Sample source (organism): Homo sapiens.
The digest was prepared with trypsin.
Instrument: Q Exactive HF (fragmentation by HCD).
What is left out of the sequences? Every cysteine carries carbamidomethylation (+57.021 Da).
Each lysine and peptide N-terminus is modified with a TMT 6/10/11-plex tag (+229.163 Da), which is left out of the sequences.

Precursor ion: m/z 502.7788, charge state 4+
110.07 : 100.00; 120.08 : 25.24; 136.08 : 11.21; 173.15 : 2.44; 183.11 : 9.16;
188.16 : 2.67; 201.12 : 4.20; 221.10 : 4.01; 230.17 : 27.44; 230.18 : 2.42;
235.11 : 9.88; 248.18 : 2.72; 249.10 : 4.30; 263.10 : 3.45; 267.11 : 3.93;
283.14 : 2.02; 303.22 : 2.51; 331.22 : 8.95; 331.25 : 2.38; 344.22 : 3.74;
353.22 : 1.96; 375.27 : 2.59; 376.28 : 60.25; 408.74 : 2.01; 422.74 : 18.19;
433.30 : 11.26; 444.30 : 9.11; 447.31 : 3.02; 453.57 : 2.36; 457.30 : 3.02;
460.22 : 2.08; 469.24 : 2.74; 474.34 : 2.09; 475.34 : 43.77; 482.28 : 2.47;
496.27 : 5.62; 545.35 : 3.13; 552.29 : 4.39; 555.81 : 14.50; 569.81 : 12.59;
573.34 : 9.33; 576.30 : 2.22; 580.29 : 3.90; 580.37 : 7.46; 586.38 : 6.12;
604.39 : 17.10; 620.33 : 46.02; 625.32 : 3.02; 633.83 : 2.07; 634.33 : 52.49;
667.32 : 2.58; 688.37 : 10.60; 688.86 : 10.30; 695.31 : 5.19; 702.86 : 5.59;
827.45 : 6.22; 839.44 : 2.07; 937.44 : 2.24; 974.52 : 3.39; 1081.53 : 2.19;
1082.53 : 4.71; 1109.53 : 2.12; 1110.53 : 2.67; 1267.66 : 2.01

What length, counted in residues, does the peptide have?
12 residues in total.

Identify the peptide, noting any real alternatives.
TLEDRFFEHEVK
Match confidence: 0.99

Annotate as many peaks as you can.
immonium H (110.07), y1+ (376.28), b8++ (634.33), y2+ (475.34), tag ion (230.17), immonium F (120.08), b5++ (422.74), y3+ (604.39), b7++ (569.81), b4+ (688.37), b3+ (573.34), b2+ (444.30), b1+ (331.22), b5-NH3+ (827.45), y3-H2O+ (586.38), b6++ (496.27), b9++ (702.86), int. EH-H2O (249.10), int. EH (267.11), int. RFFE (580.29), b6-NH3+ (974.52), a3+ (545.35), b8-H2O++ (625.32), a1+ (303.22), y11++ (839.44), b8+ (1267.66)

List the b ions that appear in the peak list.
b1, b2, b3, b4, b5, b6, b7, b8 and b9.

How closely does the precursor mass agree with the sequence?
Against the calculated m/z of 502.7781, the error is +1.5 ppm.